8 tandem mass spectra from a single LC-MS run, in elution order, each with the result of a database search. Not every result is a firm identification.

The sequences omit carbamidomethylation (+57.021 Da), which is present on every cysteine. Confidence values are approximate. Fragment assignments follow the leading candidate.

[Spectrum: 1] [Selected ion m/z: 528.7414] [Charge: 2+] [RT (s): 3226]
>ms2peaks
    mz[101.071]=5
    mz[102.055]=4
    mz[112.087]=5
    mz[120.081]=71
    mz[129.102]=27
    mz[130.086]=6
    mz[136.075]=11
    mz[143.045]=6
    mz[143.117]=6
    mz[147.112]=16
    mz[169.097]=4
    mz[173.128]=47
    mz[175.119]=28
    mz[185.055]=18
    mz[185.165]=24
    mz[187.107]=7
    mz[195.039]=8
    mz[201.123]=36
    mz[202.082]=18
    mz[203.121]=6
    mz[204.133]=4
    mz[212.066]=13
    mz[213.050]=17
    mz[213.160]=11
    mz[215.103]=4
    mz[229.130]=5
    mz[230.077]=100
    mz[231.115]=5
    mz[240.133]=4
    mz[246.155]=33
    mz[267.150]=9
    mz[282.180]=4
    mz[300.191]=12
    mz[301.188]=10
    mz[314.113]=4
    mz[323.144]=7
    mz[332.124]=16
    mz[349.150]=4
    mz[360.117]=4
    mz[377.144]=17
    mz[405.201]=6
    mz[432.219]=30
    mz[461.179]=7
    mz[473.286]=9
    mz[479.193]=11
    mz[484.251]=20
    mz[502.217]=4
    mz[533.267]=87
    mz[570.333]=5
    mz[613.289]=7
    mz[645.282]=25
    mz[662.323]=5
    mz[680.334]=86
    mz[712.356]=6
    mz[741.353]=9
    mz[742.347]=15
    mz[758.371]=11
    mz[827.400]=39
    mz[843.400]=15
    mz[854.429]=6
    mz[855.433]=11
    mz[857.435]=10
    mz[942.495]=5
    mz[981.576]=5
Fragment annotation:
immonium E: 102.055
immonium R-NH3: 112.087
immonium F: 120.081
y1: 175.119
a2: 202.082
b2-H2O: 212.066
b2-NH3: 213.050
y2-NH3: 229.130
b2: 230.077
y2: 246.155
a3: 349.150
b3-NH3: 360.117
b3: 377.144
y7-H2O^2: 405.201
y4: 432.219
y5: 533.267
y6-H2O: 662.323
y6: 680.334
y7: 827.400
First choice: DNFFTGEAR
Est. probability: 99%
Chemical formula: C46H65N13O16
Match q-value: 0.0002
Probably mixed in: SLVIPDEER (2+, m/z 529.28): b2 201.123, b3 300.191, y5 645.282, y6 758.371, y7 857.435

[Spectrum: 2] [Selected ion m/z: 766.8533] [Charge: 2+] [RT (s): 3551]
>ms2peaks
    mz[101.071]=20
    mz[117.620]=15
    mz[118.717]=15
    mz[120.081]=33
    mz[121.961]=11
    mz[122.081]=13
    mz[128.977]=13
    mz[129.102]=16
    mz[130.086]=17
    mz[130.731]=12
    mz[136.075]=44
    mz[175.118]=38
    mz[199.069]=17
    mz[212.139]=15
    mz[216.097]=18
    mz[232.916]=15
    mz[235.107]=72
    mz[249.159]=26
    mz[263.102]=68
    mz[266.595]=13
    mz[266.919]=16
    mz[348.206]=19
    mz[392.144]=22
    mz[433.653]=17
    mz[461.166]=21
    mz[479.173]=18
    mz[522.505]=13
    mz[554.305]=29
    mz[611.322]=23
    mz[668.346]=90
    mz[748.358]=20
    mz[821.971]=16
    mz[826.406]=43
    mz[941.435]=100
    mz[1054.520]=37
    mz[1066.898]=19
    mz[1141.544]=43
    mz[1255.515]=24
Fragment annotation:
immonium Q: 101.071
immonium F: 120.081
y1: 175.118
internal-SAG: 216.097
a2: 235.107
b2: 263.102
b3: 392.144
b4-H2O: 461.166
b4: 479.173
y5: 554.305
y6: 611.322
y7: 668.346
y9: 826.406
y10: 941.435
y11: 1054.520
y12: 1141.544
First choice: DFESLDSAGGPGPQR
Est. probability: 99%
Chemical formula: C64H97N19O25
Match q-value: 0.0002

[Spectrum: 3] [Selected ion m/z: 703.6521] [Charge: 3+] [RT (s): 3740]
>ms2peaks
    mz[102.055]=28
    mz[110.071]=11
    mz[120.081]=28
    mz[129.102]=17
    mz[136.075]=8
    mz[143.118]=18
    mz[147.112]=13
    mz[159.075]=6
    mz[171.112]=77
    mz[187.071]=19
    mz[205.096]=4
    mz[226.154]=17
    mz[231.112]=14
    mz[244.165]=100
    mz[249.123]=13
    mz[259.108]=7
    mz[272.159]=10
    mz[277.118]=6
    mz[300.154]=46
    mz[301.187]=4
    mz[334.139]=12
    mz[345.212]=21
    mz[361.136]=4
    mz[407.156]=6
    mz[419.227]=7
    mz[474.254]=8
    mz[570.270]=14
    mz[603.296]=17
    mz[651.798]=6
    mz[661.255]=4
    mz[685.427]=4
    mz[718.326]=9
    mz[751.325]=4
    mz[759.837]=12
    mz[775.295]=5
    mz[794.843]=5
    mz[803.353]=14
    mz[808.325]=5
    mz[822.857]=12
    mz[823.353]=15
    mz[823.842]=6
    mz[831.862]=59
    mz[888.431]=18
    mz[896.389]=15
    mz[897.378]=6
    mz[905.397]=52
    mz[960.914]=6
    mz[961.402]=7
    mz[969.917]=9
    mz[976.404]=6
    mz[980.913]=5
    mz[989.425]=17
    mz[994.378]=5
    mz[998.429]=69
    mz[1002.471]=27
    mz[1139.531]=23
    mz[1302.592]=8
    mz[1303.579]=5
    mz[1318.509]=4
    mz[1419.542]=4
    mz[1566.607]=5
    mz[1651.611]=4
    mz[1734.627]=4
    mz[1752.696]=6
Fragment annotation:
immonium E: 102.055
immonium H: 110.071
immonium F: 120.081
y1-H2O: 129.102
immonium Y: 136.075
a2: 143.118
y1: 147.112
internal-GE-CO: 159.075
b2: 171.112
internal-GE: 187.071
internal-FG: 205.096
y2-H2O: 226.154
y2: 244.165
internal-EF-CO: 249.123
internal-EF-H2O: 259.108
a3: 272.159
internal-EF: 277.118
b3: 300.154
internal-GEF: 334.139
y3: 345.212
internal-GSDT: 361.136
internal-FGSD: 407.156
y4: 474.254
y10^2: 570.270
y5: 603.296
y11^2: 651.798
y6: 718.326
y13-NH3^2: 751.325
y13^2: 759.837
y14-NH3^2: 794.843
y14^2: 803.353
y15-H2O^2: 822.857
y15-NH3^2: 823.353
y15^2: 831.862
y8: 888.431
y16-H2O^2: 896.389
y16^2: 905.397
y17-H2O^2: 960.914
y17-NH3^2: 961.402
y17^2: 969.917
y18-H2O^2: 989.425
y18^2: 998.429
y9: 1002.471
y10: 1139.531
y11: 1302.592
First choice: IGEFGSDTYHNGLDEETPK
Est. probability: 99%
Chemical formula: C91H133N23O35
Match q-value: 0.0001

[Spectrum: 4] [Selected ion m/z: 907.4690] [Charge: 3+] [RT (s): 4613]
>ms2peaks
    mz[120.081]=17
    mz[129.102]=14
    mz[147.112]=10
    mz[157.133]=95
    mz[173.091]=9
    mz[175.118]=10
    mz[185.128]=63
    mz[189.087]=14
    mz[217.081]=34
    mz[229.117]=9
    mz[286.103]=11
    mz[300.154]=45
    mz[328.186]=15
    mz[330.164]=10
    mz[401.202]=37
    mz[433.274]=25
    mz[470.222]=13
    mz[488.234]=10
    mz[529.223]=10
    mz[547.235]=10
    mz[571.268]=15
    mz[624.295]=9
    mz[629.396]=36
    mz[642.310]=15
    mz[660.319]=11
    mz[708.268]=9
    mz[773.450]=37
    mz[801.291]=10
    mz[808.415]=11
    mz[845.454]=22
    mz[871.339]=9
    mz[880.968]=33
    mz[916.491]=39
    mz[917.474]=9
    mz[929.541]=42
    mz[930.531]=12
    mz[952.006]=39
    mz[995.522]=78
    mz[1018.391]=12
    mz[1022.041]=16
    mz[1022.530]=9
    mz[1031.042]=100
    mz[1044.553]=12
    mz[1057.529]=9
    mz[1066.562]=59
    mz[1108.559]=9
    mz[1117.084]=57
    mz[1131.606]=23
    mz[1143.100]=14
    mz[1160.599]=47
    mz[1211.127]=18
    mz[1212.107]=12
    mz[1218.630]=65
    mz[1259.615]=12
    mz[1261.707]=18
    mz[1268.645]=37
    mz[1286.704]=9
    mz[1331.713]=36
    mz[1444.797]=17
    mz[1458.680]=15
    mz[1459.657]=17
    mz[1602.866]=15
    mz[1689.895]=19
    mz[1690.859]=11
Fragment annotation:
y1-H2O: 129.102
y1: 147.112
a2: 157.133
internal-TA: 173.091
b2: 185.128
internal-TS: 189.087
internal-DT: 217.081
internal-LD: 229.117
b3: 300.154
internal-LDT: 330.164
b4: 401.202
y4: 433.274
b5-H2O: 470.222
b5: 488.234
b6-H2O: 571.268
y6: 629.396
b7-H2O: 642.310
b7: 660.319
y8: 773.450
y18^2: 845.454
y19^2: 880.968
y20^2: 916.491
y10: 929.541
y21^2: 952.006
y22^2: 995.522
y23-H2O^2: 1022.041
y23-NH3^2: 1022.530
y23^2: 1031.042
y24^2: 1066.562
y25^2: 1117.084
y12: 1131.606
y26^2: 1160.599
y27^2: 1211.127
y13: 1218.630
y28^2: 1268.645
y14: 1331.713
y15: 1444.797
y17: 1602.866
y18: 1689.895
First choice: ALDTSTAASAAASGTLLSSDGVGSPVGTKK
Est. probability: 99%
Chemical formula: C113H194N32O45
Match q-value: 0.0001

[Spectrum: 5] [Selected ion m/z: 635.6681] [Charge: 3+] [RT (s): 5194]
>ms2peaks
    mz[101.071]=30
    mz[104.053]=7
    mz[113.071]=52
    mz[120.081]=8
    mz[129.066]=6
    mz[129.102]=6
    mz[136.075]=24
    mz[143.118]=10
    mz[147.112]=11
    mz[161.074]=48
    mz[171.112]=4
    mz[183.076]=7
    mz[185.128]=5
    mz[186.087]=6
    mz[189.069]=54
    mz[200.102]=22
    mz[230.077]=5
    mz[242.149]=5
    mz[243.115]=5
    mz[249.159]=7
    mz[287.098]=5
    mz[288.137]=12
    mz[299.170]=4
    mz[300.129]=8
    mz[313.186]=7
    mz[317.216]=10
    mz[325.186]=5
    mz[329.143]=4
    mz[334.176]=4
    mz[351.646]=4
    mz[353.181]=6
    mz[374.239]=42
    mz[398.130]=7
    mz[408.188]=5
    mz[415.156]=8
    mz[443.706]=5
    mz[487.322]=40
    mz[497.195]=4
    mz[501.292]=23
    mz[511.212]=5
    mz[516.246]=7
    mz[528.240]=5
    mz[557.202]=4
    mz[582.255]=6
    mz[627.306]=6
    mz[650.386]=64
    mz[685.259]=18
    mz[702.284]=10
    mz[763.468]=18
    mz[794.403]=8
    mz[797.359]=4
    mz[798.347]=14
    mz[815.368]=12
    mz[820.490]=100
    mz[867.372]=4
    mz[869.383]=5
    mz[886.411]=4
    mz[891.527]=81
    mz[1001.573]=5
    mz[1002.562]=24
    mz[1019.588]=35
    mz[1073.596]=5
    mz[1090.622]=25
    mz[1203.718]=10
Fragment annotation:
immonium Q: 101.071
immonium M: 104.053
internal-AG: 129.066
y1-H2O: 129.102
immonium Y: 136.075
internal-GL-CO: 143.118
y1: 147.112
a2: 161.074
internal-GL: 171.112
internal-LA: 185.128
internal-GQ: 186.087
b2: 189.069
internal-AQ: 200.102
internal-DN: 230.077
internal-QL: 242.149
internal-DNG: 287.098
b3: 288.137
internal-GQL: 299.170
internal-NGQ: 300.129
internal-QLA: 313.186
y3: 317.216
internal-VDN: 329.143
internal-GLY: 334.176
y4: 374.239
internal-DNGQ: 415.156
y5: 487.322
b6-NH3: 557.202
y6: 650.386
b7-NH3: 685.259
b7: 702.284
y7: 763.468
b8-H2O: 797.359
b8-NH3: 798.347
b8: 815.368
y8: 820.490
b9-NH3: 869.383
b9: 886.411
y9: 891.527
y10-NH3: 1002.562
y10: 1019.588
y11-NH3: 1073.596
y11: 1090.622
First choice: GMVDNGQLAQAGLYLGGLK
Est. probability: 99%
Chemical formula: C83H137N23O26S
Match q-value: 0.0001

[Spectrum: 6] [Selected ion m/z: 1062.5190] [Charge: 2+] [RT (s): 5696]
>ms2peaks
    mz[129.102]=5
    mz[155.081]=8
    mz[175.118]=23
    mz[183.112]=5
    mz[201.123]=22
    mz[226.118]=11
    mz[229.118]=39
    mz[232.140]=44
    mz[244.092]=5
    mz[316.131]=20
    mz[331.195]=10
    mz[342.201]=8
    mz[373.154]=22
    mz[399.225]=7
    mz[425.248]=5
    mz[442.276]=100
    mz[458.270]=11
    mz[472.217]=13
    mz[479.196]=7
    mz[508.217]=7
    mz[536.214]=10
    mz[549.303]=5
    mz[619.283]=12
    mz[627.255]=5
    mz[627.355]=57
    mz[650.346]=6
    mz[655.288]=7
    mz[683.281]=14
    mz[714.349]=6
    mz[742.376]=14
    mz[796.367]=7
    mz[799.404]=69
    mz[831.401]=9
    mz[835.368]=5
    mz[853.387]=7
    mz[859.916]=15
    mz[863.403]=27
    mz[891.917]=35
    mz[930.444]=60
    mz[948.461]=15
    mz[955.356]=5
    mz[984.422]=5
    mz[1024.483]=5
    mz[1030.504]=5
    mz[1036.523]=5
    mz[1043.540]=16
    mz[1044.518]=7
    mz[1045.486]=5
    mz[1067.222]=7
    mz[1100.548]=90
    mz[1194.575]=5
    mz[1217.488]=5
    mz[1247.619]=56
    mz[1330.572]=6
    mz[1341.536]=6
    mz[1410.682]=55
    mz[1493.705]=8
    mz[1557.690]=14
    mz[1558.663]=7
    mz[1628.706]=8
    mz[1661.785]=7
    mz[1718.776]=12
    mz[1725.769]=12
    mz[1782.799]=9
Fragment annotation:
internal-GP: 155.081
y1: 175.118
a2: 201.123
internal-QP: 226.118
b2: 229.118
y2: 232.140
internal-PAM[Oxidation]: 316.131
b3: 342.201
internal-GPAM[Oxidation]: 373.154
b4: 399.225
y4-NH3: 425.248
y4: 442.276
internal-PAM[Oxidation]Y: 479.196
b6-H2O: 549.303
y6: 627.355
b7-CH4SO: 650.346
internal-PAM[Oxidation]YFG: 683.281
b7: 714.349
y7: 742.376
y8: 799.404
y16-CH4SO^2: 831.401
y17-CH4SO^2: 859.916
y16^2: 863.403
y17^2: 891.917
y9: 930.444
y18^2: 948.461
b9: 1024.483
y10: 1043.540
y11: 1100.548
b11: 1194.575
y12: 1247.619
y13: 1410.682
First choice: DLIGPAM[Oxidation]YFGLMGDGQPIGR
Est. probability: 99%
Chemical formula: C94H146N24O28S2
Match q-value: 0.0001

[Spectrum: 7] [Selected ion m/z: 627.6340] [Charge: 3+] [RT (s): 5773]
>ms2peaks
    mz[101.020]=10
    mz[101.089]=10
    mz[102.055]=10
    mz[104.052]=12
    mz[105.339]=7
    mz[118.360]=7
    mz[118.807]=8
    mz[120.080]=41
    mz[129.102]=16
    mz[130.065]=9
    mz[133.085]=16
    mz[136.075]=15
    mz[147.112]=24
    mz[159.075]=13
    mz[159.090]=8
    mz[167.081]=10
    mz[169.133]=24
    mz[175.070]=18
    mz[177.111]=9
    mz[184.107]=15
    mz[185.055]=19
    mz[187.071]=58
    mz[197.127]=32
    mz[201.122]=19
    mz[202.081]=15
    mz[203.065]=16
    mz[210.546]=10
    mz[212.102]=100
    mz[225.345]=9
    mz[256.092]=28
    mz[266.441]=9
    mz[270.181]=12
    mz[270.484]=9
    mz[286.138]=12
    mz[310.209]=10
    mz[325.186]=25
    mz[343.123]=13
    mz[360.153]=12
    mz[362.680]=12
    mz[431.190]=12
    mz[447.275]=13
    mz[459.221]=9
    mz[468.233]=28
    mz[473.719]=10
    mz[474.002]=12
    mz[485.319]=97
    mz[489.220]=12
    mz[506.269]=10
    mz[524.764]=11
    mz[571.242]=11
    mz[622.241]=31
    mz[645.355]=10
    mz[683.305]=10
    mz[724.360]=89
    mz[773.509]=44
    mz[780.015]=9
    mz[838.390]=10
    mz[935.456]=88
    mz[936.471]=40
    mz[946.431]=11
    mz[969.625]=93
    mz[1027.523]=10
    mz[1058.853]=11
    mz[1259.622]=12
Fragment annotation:
immonium F: 120.080
y1-H2O: 129.102
y1: 147.112
a2: 175.070
b2-H2O: 185.055
b2: 203.065
b3-H2O: 256.092
internal-PNL: 325.186
b4-H2O: 343.123
internal-PFD: 360.153
y6^2: 362.680
internal-PFDA: 431.190
y8-H2O^2: 459.221
y8^2: 468.233
b6: 622.241
y6: 724.360
y7: 838.390
y8: 935.456
b9: 946.431
y11: 1259.622
First choice: DSASNFPNLPNPFDAFK
Est. probability: 90%
Chemical formula: C86H121N21O27
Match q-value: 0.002

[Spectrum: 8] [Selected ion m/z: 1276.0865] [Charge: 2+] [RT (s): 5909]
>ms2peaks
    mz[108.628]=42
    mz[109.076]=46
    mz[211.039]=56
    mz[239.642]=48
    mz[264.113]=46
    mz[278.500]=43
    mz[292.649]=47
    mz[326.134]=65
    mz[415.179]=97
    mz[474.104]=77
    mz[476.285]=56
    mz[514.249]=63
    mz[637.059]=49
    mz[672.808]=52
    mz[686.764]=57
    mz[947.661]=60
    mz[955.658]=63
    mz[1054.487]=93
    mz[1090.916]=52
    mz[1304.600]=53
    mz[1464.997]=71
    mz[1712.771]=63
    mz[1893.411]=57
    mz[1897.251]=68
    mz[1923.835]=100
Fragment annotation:
b3-H2O: 326.134
b4: 415.179
b5: 514.249
y8: 1054.487
y14: 1712.771
First choice: EDVAVNPNDTEEAIWTFLCEAK
Est. probability: 60%
Close rivals: none of these [40%]

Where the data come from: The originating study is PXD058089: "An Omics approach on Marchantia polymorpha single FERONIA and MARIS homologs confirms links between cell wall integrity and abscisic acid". The sample was prepared from Marchantia polymorpha. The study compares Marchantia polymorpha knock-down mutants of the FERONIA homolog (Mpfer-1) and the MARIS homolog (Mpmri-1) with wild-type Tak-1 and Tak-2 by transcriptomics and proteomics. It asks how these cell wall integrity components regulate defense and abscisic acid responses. Conditions of this sample: run type: fraction series; material: thallus with rhizoids; pooled conditions: Tak-1, Tak-2, Mpfer-1, Mpmri-1; extract: strong cation exchange fractionation; fraction: SCX fraction 6. Enzyme: trypsin. For these measurements the instrument was Q Exactive Plus and fragmentation was done by HCD.